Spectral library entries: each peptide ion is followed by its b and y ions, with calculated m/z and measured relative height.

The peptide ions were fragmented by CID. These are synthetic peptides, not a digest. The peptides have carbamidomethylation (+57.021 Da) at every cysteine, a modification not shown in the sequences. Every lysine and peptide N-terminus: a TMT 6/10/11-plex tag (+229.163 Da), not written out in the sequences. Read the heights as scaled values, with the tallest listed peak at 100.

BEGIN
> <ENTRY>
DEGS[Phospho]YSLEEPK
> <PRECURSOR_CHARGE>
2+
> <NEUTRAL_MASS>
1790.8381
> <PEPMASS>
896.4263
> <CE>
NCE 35
345.197	16% b_1
376.276	22% y_1
473.328	100% y_2
474.240	26% b_2
531.261	4% b_3
547.800	3% y_7 2+
602.371	23% y_3
659.810	3% y_9 2+
698.260	5% b_4
724.331	5% y_10 2+
731.414	21% y_4
844.498	18% y_5
861.323	7% b_5
931.530	21% y_6
948.355	2% b_6
1061.439	3% b_7
1094.593	36% y_7
1190.482	16% b_8
1261.591	3% y_8
1318.613	6% y_9
1319.524	38% b_9
1416.577	3% b_10
1447.656	3% y_10
END

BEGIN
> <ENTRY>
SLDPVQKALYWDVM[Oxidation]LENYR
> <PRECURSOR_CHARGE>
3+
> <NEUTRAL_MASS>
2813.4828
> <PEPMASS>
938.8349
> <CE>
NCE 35
317.202	4% b_1
430.286	4% b_2
452.225	8% y_3
545.313	88% b_3
613.879	12% b_7 2+
649.398	16% b_8 2+
705.940	44% b_9 2+
787.471	24% b_10 2+
880.511	4% b_11 2+
940.456	8% y_7
973.506	4% y_13 2+
987.559	8% b_13 2+
1055.483	8% y_8
1061.076	8% b_14 2+
1117.618	4% b_15 2+
1135.596	100% y_16 2+
1182.140	4% b_16 2+
1241.562	8% y_9
1297.788	16% b_8
1320.693	4% b_18 2+
1404.625	8% y_10
END

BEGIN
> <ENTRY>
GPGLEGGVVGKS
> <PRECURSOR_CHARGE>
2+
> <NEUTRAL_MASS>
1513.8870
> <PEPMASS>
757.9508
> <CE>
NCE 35
287.192	10% b_1
384.244	2% b_2
416.758	5% y_7 2+
441.266	10% b_3
463.308	7% y_2
481.279	2% y_8 2+
520.329	40% y_3
554.350	20% b_4
566.332	3% y_10 2+
614.859	25% y_11 2+
619.398	37% y_4
683.393	58% b_5
705.429	100% b_11 2+
718.466	14% y_5
740.414	48% b_6
775.488	12% y_6
797.435	15% b_7
832.509	65% y_7
896.504	33% b_8
961.552	29% y_8
995.572	27% b_9
1052.594	9% b_10
1074.636	6% y_9
1131.657	4% y_10
1228.710	23% y_11
END

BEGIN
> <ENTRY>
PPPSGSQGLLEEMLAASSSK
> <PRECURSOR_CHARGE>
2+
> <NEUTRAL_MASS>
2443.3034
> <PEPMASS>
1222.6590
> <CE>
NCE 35
376.276	29% y_1
424.276	2% b_2
463.308	31% y_2
550.340	38% y_3
608.361	12% b_4
637.372	100% y_4
665.382	19% b_5
708.409	90% y_5
752.414	19% b_6
754.416	2% y_12 2+
779.446	88% y_6
782.926	7% y_13 2+
846.956	7% y_14 2+
880.473	45% b_7
890.472	7% y_15 2+
892.530	62% y_7
918.982	5% y_16 2+
937.494	38% b_8
962.498	5% y_17 2+
1011.025	2% y_18 2+
1023.571	93% y_8
1050.578	95% b_9
1059.551	45% y_19 2+
1152.613	83% y_9
1163.662	69% b_10
1281.656	55% y_10
1292.705	57% b_11
1394.740	64% y_11
1421.747	64% b_12
1507.824	21% y_12
1552.788	52% b_13
1564.845	36% y_13
1665.872	60% b_14
1692.904	14% y_14
1736.909	62% b_15
1779.936	12% y_15
1807.946	48% b_16
1836.957	17% y_16
1894.978	14% b_17
1923.990	7% y_17
1982.010	5% b_18
END

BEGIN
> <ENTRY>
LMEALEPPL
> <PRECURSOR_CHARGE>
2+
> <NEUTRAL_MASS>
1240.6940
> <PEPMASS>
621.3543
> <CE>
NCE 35
229.155	14% y_2
326.207	70% y_3
455.250	4% y_4
474.295	2% b_2
568.334	2% y_5
603.337	25% b_3
639.371	1% y_6
787.459	8% b_5
899.454	2% y_8
916.501	100% b_6
1013.554	6% b_7
END

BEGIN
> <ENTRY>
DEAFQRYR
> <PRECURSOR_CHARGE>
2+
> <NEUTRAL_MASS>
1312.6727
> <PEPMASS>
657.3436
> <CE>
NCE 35
338.182	10% y_2
345.197	64% b_1
420.727	13% y_6 2+
474.240	31% b_2
485.249	100% y_7 2+
488.756	12% b_6 2+
494.283	4% y_3
545.277	9% b_3
570.288	43% b_7 2+
622.342	8% y_4
692.345	8% b_4
769.410	6% y_5
820.404	9% b_5
840.448	27% y_6
969.490	52% y_7
976.505	9% b_6
1139.568	17% b_7
END